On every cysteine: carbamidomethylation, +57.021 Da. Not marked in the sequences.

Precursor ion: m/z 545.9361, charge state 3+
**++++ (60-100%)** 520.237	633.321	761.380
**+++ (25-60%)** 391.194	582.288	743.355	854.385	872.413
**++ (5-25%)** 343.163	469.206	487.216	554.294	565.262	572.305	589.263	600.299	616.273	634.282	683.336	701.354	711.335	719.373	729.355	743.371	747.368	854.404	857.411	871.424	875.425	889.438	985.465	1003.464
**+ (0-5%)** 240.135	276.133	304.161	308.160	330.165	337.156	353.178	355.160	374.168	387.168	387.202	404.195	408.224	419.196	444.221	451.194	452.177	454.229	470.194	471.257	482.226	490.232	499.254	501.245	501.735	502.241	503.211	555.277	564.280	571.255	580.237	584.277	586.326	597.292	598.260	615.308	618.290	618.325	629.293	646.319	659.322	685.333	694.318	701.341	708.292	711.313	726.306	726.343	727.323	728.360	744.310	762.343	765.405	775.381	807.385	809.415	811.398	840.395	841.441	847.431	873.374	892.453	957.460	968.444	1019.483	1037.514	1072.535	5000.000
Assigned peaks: y2 +ER = 304.161 | y3 +S = 391.194 | y4 +E = 520.237 | y5 +L = 633.321 | y6 +Q = 761.380 | y7 +Q = 889.438 | b4 = 487.216 | b5 +L = 600.299 | b6 +F = 747.368 | b7 +Q = 875.425 | b8^2 +Q = 502.241 | y3-17 = 374.168 | y4-17 = 503.211 | y5-18 = 615.308 | y5-18^2 = 308.160 | y6-18 = 743.371 | y7-18 = 871.424 | y7-17 = 872.413 | y8-17 = 1019.483 | b2-18 = 240.135 | b3-17 = 355.160 | b4-18 = 469.206 | b4-17 = 470.194 | b5-18 = 582.288 | b6-18 = 729.355 | b7-18 = 857.411 | b8-18 = 985.465 | a5 = 572.305 | a6 = 719.373 | a7 = 847.431 | int FQ = 276.133 | int LES = 330.165 | int NDL = 343.163 | int FQQ = 404.195 | int KNDL = 471.257 | int NDLF = 490.232 | int QQLE = 499.254
Proposed sequence: EKNDLFQQLESER
How sure: 50%
Other possibilities: EKNDIFQQLESER - 50%

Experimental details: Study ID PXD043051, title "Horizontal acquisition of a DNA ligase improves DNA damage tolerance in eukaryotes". The sample comes from Adineta vaga. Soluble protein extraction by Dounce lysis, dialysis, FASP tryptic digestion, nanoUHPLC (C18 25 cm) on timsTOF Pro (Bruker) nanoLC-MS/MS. The sample: material: whole animal soluble protein extract. Digestion was done with trypsin. Recorded on timsTOF Pro.